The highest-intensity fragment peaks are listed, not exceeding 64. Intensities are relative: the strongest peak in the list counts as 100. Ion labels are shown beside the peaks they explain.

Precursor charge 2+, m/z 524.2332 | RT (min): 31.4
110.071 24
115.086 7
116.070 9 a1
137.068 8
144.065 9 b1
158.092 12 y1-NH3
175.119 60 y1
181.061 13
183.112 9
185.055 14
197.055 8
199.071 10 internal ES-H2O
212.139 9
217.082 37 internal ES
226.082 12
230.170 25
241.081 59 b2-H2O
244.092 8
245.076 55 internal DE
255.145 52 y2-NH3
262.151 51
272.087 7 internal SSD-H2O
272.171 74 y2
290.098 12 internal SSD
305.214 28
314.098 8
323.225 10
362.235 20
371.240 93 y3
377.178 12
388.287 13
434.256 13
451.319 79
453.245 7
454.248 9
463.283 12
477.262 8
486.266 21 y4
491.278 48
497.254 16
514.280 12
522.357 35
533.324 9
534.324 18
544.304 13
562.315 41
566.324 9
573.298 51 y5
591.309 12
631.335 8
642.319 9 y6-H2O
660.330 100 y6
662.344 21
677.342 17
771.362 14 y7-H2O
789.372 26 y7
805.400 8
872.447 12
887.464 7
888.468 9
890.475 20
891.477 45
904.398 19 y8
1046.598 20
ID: [Acetyl]-TDESSDVPR (prob. 0.99)
PTMs: acetylation on the N-terminus
Theoretical neutral mass: 1046.4516 Da
Cleavages seen: 8 of 8
Taxon: Mus musculus
Neutral mass: 1046.452 Da

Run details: Sample: Mus musculus. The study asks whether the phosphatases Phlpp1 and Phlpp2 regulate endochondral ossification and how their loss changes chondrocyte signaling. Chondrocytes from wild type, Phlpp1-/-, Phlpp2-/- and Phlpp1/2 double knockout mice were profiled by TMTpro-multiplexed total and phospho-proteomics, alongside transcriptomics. The proteins underwent trypsin digestion. Recorded on Orbitrap Fusion Lumos.